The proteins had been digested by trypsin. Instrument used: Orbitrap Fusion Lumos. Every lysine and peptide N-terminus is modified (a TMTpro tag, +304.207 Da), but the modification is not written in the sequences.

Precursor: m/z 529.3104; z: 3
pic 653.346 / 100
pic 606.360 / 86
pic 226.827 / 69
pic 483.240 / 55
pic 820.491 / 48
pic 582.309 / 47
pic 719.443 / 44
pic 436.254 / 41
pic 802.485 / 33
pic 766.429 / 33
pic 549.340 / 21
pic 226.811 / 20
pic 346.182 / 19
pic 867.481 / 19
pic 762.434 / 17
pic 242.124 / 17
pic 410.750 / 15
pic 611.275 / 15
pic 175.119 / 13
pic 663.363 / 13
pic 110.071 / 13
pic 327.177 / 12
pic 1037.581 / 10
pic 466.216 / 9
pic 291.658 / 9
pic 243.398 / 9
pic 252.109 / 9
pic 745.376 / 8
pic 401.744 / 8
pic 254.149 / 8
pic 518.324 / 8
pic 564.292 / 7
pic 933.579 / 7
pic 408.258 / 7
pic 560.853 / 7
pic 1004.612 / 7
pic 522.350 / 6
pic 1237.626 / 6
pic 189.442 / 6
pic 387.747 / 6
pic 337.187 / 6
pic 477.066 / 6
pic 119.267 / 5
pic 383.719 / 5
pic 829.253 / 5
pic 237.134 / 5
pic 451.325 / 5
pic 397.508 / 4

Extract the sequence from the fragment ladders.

Taking the precursor at m/z 529.3104 with its charge of 3+, we get a neutral mass of 1584.909 Da.

y series from the C-terminal end, starting value H2O + H+ (19.018):
y1 175.119: +156.101 = R
y3 346.182: +171.063 = possibly G + N
y4 483.240: +137.058 = H
y5 582.309: +99.069 = V
y6 653.346: +71.037 = A
y7 766.429: +113.083 = L/I
y8 867.481: +101.052 = T
y10 1037.581: +170.100 = possibly A + V, or G + L/I
From the last y ion to the intact peptide (MH+): 548.34 = possibly F + P, or L/I + M, after taking off the terminal +304.21

In the b series, reading runs from the N-terminus and begins at a proton (1.007):
b1 436.254: +435.247 = M with the terminal +304.21
b2 549.340: +113.086 = L/I
b3 606.360: +57.020 = G
b4 719.443: +113.083 = L/I
b5 820.491: +101.048 = T
b6 933.579: +113.088 = L/I
b7 1004.612: +71.033 = A

That gives MLGLTLAVH(171.063 Da)R; these steps do not settle the rest. Leu and Ile weigh the same, so both are written L.

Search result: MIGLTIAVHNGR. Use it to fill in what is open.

171.063 Da is NG, whose residues add up to 171.064.
The whole peptide comes to 1584.909 Da, against 1584.909 measured.

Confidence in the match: 99%
What each peak is: y1 (175.119) | y3 (346.182) | y4 (483.240) | y4 2+ (242.124) | y5 (582.309) | y5 2+ (291.658) | y6 (653.346) | y6 2+ (327.177) | y7 (766.429) | y7 2+ (383.719) | y8 (867.481) | y10 (1037.581) | b1 (436.254) | b2 (549.340) | b3 (606.360) | b4 (719.443) | b5 (820.491) | b6 (933.579) | b7 (1004.612) | y4-NH3 (466.216) | b5-H2O (802.485) | a1 (408.258) | int VH (237.134) | int HN (252.109) | imm H (110.071)